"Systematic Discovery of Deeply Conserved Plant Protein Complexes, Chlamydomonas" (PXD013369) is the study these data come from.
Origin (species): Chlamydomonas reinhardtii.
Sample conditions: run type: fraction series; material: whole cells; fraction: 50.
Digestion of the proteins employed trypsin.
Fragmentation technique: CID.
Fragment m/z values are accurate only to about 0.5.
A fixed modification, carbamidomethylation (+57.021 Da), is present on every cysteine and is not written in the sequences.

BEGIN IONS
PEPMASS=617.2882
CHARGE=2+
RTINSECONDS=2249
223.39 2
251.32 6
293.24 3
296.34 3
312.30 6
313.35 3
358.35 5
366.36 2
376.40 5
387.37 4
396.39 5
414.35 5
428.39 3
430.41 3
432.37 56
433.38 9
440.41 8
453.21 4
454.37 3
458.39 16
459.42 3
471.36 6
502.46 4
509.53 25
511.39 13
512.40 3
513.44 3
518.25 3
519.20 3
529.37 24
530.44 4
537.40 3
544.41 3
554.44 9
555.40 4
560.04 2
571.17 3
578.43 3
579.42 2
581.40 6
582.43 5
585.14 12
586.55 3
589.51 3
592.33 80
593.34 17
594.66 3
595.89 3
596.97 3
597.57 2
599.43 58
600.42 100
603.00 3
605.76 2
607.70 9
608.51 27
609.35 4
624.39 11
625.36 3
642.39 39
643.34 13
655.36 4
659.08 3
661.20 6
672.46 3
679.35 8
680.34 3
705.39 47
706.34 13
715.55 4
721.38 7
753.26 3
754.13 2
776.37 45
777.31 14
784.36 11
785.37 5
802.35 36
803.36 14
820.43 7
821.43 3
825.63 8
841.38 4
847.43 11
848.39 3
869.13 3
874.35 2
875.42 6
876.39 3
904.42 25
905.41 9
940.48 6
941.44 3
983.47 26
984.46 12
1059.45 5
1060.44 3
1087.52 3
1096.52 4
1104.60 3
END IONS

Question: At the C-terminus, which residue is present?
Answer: That is arginine (R).

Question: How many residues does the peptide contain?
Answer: Its length is 11 residues.

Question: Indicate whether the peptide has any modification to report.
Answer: None.

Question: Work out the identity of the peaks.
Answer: 312.30: b3-H2O, 387.37: b4, 432.37: y3, 433.38: y3 isotope, 458.39: b5, 459.42: b5 isotope, 509.53: y9++, 511.39: b6-H2O, 512.40: b6-H2O isotope, 529.37: b6, 530.44: b6 isotope, 592.33: y4, 593.34: y4 isotope, 608.51: parent-H2O++, 624.39: b7-H2O, 625.36: b7-H2O isotope, 642.39: b7, 643.34: b7 isotope, 705.39: y5, 706.34: y5 isotope, 776.37: y6, 777.31: y6 isotope, 784.36: b8-H2O, 785.37: b8-H2O isotope, 802.35: b8, 803.36: b8 isotope, 847.43: y7, 848.39: y7 isotope, 904.42: y8, 905.41: y8 isotope, 1059.45: b10, 1060.44: b10 isotope

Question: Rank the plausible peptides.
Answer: DTLGAALCPCR
Probability correct: 0.99